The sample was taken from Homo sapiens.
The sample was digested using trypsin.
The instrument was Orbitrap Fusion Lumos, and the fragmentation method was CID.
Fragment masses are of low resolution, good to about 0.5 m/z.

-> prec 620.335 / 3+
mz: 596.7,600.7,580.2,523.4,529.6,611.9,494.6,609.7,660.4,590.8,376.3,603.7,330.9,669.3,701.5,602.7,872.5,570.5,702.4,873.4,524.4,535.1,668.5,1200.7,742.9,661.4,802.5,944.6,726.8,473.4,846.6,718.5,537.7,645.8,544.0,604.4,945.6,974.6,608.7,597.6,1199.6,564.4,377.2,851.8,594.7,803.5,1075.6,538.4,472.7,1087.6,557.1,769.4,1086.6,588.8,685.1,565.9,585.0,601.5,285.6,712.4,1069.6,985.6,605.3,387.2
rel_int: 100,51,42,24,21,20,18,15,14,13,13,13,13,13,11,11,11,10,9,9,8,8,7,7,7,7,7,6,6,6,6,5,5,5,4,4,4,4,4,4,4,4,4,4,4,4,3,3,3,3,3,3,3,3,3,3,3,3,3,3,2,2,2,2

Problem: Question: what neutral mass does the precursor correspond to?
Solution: 1857.983 Da, the result of (m/z minus 1.00728) times 3.

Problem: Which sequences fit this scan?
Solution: (tmt)-FC(cam)YGDITIHFK(tmt)
Chance of being right: 99%

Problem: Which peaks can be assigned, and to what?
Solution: 376.3 (y1), 523.4 (y2), 660.4 (y3), 330.9 (y3^2), 494.6 (y6^2), 580.2 (y8^2), 872.5 (b5), 985.6 (b6), 1086.6 (b7), 1199.6 (b8), 600.7 (b8^2), 669.3 (b9^2), 524.4 (y2 M+1), 661.4 (y3 M+1)